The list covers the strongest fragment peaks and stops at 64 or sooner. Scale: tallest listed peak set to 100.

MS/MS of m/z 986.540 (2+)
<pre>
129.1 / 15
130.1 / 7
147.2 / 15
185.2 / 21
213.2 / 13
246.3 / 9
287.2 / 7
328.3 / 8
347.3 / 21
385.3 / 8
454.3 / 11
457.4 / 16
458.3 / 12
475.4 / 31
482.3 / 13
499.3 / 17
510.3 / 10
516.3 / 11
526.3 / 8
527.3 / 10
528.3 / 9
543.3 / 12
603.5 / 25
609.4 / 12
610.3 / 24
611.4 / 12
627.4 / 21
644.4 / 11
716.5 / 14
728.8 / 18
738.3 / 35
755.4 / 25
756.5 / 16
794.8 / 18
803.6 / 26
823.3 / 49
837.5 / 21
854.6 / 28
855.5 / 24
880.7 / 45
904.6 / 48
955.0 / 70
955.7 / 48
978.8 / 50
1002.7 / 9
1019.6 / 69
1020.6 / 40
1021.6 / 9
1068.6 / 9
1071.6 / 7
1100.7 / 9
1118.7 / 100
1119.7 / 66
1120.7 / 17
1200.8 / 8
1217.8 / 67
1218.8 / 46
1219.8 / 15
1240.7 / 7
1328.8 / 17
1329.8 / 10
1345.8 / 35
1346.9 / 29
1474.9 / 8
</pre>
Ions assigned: 147.2 -> y1, 246.3 -> y2, 347.3 -> y3, 475.4 -> y4, 603.5 -> y5, 716.5 -> y6, 803.6 -> y7, 904.6 -> y8, 1019.6 -> y9, 510.3 -> y9 2+, 1118.7 -> y10, 1217.8 -> y11, 1345.8 -> y12, 823.3 -> y15 2+, 880.7 -> y16 2+, 213.2 -> b2, 328.3 -> b3, 385.3 -> b4, 499.3 -> b5, 627.4 -> b6, 755.4 -> b7, 854.6 -> b8, 1068.6 -> b10, 129.1 -> y1-H2O, 457.4 -> y4-H2O, 1002.7 -> y9-NH3, 1100.7 -> y10-H2O, 1200.8 -> y11-NH3, 1328.8 -> y12-NH3, 482.3 -> b5-NH3, 609.4 -> b6-H2O, 610.3 -> b6-NH3, 738.3 -> b7-NH3, 837.5 -> b8-NH3, 185.2 -> a2, 611.4 -> b6-NH3 13C, 756.5 -> b7 13C, 1020.6 -> y9 13C, 1119.7 -> y10 13C, 1218.8 -> y11 13C, 1329.8 -> y12-NH3 13C, 1346.9 -> y12 13C
Leading candidate: VLN[Deamidated]GNQQVVDTSLKQTVK
Probability correct: 0.98
PTMs: deamidation on N3
Matched intensity: 74%
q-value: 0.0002
Source protein: FMR1-interacting protein NUFIP2 (NUFIP2, Q7Z417)
Organism: Homo sapiens

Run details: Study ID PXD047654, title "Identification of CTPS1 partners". Derived from Homo sapiens. Conditions of this sample: strain: HEK293T; material: cells; extract: GFP-Trap immunoprecipitate, on-bead tryptic digest. The peptides come from proteins digested with trypsin. Data were collected with HCD fragmentation on Orbitrap Fusion. Fragment tolerance: 0.5 m/z.